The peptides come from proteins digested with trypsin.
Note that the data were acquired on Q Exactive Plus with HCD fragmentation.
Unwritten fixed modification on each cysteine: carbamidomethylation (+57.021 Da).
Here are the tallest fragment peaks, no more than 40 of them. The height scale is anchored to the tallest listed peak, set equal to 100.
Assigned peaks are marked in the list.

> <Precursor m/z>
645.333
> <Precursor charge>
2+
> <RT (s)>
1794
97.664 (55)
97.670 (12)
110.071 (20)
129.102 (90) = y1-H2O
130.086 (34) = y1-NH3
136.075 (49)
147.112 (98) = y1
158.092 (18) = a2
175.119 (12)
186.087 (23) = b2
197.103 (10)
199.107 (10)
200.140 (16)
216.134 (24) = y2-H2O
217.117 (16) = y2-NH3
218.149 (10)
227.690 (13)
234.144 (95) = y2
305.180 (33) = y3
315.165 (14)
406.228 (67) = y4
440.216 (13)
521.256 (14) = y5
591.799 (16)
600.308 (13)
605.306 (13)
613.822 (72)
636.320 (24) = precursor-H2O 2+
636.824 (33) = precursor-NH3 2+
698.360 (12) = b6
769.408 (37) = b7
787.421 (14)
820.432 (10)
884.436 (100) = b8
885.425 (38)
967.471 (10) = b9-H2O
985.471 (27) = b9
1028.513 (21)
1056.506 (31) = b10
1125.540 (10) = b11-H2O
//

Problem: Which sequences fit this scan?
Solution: NAVRWAAN[Deamidated]TASK
Confidence in the match: confident

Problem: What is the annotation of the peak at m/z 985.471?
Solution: The annotation at m/z 985.471 is b9, which stands for the first 9 residues (NAVRWAANT), charge 1+.